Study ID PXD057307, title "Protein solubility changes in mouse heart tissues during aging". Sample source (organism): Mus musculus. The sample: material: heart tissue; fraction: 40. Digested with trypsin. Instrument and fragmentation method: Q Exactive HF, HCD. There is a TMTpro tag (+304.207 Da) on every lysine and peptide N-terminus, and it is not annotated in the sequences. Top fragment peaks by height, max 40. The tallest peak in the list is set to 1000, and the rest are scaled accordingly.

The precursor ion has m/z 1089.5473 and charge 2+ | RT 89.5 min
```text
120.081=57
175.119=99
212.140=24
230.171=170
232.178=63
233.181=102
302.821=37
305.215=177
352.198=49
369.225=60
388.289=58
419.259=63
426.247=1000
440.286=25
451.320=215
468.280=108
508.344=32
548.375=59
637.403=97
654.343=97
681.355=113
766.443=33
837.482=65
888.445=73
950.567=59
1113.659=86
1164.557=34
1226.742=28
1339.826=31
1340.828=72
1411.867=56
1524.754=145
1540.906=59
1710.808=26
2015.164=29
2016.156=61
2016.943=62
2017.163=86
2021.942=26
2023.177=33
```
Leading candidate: YADSFFEFQVVDGPPR [90%]
Molecular formula: C96[13C]7H145N21[15N]2O29
Calculated mass: 2177.0754 Da
Intensity explained: 52%
Bonds covered: 7 of 15
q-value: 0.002
Order not fixed by the main ion series: A2-D3, S4-F5, F6-E7, F8-D12
Explained peaks: 120.081 is F immonium | 175.119 is y1 | 305.215 is cleaved tag | 352.198 is y3-NH3 | 369.225 is y3 | 426.247 is y4 | 440.286 is a1 | 468.280 is b1 | 654.343 is b3 | 888.445 is b5 | 1164.557 is b7 | 1524.754 is y13 | 1710.808 is y15